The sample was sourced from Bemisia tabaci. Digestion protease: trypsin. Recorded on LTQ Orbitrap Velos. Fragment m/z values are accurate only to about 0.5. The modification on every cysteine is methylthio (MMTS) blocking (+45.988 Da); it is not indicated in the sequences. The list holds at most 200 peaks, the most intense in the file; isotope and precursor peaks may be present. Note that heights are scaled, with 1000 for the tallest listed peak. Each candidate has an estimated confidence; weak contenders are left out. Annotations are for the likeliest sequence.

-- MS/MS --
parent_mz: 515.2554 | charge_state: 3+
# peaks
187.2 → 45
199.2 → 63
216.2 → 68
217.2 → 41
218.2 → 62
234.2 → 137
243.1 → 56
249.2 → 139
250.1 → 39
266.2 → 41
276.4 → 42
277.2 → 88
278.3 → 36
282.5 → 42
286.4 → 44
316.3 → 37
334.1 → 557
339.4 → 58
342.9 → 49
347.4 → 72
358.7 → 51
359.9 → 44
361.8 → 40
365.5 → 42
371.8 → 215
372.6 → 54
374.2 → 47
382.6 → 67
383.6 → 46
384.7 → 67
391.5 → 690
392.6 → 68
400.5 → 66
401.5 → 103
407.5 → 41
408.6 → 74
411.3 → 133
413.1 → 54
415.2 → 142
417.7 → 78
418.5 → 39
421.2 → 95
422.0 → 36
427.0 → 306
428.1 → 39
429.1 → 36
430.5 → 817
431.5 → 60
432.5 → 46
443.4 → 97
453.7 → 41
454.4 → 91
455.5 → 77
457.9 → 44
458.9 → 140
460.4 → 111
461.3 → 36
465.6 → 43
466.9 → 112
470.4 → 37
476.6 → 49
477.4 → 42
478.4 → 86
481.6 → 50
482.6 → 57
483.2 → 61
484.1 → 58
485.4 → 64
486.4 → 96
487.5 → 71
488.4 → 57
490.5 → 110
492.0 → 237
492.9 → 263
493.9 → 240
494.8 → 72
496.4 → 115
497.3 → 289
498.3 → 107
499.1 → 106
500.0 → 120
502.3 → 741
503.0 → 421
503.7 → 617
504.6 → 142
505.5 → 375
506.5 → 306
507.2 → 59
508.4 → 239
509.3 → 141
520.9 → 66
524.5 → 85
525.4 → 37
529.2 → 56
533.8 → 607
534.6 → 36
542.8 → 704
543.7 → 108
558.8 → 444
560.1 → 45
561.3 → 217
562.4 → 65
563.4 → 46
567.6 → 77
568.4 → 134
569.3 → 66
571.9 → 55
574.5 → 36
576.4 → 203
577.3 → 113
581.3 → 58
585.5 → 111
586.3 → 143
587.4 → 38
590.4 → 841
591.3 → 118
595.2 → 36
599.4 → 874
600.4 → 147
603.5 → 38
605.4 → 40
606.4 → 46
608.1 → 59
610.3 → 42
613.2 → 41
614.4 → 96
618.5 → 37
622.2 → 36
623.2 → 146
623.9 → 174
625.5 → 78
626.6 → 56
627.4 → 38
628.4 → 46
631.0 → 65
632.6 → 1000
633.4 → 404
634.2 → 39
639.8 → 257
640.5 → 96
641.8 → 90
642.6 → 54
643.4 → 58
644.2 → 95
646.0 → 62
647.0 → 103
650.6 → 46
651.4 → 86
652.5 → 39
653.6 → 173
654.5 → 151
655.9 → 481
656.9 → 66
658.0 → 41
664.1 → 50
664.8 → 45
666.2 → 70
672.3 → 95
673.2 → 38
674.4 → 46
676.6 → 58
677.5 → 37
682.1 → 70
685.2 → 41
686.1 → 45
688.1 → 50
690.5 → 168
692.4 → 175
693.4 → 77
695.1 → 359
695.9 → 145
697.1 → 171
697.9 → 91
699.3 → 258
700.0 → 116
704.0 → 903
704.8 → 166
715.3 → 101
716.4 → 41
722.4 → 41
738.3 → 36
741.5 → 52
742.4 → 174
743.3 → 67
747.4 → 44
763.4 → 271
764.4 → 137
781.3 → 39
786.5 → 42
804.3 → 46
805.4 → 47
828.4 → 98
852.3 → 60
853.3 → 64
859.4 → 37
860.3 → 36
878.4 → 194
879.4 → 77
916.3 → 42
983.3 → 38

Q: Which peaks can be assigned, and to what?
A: y2 +SK = 234.2, y4 +LL = 460.4, y5 +T = 561.3, y6 +M = 692.4, y7 +A = 763.4, y8 +D = 878.4, y9 2+ +D = 497.3, y11 2+ +RE = 639.8, y12 2+ +Q = 704.0, b2 +HQ = 266.2, b6 = 781.3, b6 2+ = 391.5, b9 2+ +AMT = 542.8, b10 2+ +L = 599.4, b11 2+ +L = 655.9, b12 2+ +S = 699.3, b10-H2O 2+ = 590.4, b7 2+ or y11 3+ = 427.0, y4 M+1 = 461.3, y5 M+1 = 562.4, y6 M+1 = 693.4, y7 M+1 = 764.4, y8 M+1 = 879.4

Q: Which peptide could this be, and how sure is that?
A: HQREDDAMTLLSK
Estimated confidence: 99%

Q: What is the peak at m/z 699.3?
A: The peak at m/z 699.3 is the ion b12 2+, which here means the first 12 residues (HQREDDAMTLLS), charge 2+.

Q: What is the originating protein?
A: 5'-deoxynucleotidase HDDC2 (BEMITA_LOCUS8248, A0A9P0ADT9), residues 97 to 109.